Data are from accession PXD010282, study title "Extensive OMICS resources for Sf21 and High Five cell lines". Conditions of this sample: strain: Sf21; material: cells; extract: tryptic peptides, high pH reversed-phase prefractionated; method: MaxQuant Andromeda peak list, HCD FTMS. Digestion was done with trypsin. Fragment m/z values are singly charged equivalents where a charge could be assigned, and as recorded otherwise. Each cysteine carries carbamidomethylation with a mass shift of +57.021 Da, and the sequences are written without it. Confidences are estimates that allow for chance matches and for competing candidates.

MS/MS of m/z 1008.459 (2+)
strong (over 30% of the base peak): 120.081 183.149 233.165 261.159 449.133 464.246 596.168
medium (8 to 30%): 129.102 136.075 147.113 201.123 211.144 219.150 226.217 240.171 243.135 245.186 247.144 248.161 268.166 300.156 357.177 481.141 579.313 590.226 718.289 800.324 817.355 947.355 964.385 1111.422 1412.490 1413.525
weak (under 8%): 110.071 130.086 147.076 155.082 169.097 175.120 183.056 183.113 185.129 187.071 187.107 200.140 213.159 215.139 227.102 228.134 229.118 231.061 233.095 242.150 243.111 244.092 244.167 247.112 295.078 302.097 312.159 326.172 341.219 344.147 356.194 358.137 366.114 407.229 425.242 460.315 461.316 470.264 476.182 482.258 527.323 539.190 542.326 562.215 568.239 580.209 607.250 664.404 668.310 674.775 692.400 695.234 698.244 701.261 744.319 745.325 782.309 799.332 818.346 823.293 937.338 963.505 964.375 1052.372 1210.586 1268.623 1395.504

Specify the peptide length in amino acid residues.
Number of residues: 17.

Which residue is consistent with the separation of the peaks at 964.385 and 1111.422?
The gap comes to 147.037. The residue that fits is methionine (M) with oxidation, residue mass 147.035.

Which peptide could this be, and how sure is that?
MTQDNQVM(ox)M(ox)ADDIVFLI
Assignment confidence: firm

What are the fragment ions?
245.19 y2, 233.10 b2, 476.18 b4, 590.23 b5, 718.29 b6, 817.36 b7, 964.39 b8, 1111.42 b9, 1412.49 b12, 701.26 b6-NH3, 799.33 b7-H2O, 800.32 b7-NH3, 947.36 b8-NH3, 1395.50 b12-NH3, 302.10 int(ADD), 344.15 int(DDI), 358.14 int(QDN), 366.11 int(M(ox)M(ox)A), 449.13 int(M(ox)ADD), 481.14 int(M(ox)M(ox)AD), 120.08 imm F

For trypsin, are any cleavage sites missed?
The peptide contains none.

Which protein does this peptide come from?
DNA replication licensing factor MCM3 (LOC118269633, A0A2H1WWS3, Spodoptera frugiperda), residues 788 to 804 (not unique: other genes encoding it, 1).